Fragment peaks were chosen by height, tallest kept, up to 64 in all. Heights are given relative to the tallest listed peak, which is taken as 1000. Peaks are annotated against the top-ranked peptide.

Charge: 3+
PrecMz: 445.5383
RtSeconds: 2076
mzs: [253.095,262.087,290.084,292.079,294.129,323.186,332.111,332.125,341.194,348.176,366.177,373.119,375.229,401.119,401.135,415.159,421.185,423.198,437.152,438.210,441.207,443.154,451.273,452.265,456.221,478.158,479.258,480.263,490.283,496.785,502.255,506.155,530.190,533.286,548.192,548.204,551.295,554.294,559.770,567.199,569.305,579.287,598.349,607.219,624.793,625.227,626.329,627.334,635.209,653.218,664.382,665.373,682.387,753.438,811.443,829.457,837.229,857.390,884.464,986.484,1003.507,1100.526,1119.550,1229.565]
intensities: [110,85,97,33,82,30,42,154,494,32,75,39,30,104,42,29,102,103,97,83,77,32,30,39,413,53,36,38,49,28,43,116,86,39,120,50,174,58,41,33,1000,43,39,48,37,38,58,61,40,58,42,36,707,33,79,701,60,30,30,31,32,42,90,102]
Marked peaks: 341.194 is y3; 456.221 is y4; 569.305 is y5; 682.387 is y6; 829.457 is y7; 1003.507 is y8; 502.255 is y8^2+; 559.770 is y9^2+; 332.111 is b3; 506.155 is b4; 653.218 is b5; 323.186 is y3-18; 438.210 is y4-18; 551.295 is y5-18; 664.382 is y6-18; 811.443 is y7-18; 986.484 is y8-17; 1100.526 is y9-18; 1229.565 is y10-18; 635.209 is b5-18; 478.158 is a4; 625.227 is a5; 253.095 is internal DH; 366.177 is internal LDH; 423.198 is internal LDHG; 437.152 is internal DC(pam)F
Putative IDs:
1. SEDC(pam)FILDHGK (99%)
Mods: propionamide on C4 | Chemical formula: C57H87N15O20S | Monoisotopic mass: 1333.5973 Da | Error: -3.1 ppm | Matched intensity: 69% | Bonds covered: 7 of 10 | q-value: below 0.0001 | Neutral mass: 1333.593 Da | Residues the ladder does not order: S1-E2, H9-K11

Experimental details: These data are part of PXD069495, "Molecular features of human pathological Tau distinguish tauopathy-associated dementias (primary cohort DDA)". The sample under study is from Homo sapiens. Recorded for this sample: material: cerebral cortex; clinical group: chronic traumatic encephalopathy; extract: sarkosyl-insoluble fraction. Cleavage enzyme: trypsin. Note that the instrument was timsTOF Pro.